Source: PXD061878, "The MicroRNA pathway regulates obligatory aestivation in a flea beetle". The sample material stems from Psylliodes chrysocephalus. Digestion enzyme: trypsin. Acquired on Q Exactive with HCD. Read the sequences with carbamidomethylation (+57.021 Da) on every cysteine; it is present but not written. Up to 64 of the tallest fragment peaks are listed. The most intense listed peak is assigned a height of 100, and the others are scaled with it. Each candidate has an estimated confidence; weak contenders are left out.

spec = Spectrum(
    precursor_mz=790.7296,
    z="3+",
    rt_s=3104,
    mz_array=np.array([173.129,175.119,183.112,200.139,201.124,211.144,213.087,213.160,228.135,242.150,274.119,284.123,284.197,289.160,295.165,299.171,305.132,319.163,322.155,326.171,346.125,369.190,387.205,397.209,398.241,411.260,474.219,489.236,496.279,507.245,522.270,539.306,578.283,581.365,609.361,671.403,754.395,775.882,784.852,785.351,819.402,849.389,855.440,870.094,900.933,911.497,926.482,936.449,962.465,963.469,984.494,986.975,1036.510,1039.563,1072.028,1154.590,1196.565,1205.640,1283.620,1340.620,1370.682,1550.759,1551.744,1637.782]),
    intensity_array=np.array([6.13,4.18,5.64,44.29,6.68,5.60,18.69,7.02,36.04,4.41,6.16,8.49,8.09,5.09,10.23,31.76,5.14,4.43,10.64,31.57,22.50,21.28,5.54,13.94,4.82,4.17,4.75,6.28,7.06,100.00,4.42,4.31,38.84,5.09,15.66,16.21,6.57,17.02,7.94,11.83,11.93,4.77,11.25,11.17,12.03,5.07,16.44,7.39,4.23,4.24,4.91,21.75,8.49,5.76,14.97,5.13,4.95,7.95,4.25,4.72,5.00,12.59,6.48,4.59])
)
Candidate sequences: {"NIAVTAYSPLGSPDRPWAKPDD": "confident, 99%"}
Modified residues: none; Error: +0.8 ppm; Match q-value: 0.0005; Taxon: Psylliodes chrysocephalus
Peak identities:
346.13  y3
474.22  y4
984.49  y8
1196.57  y10
1340.62  y12
1550.76  y14
775.88  y14 2+
1637.78  y15
819.40  y15 2+
900.93  y16 2+
936.45  y17 2+
986.98  y18 2+
1036.51  y19 2+
1072.03  y20 2+
228.14  b2
299.17  b3
398.24  b4
200.14  a2
284.20  IAV internal
369.19  PDR internal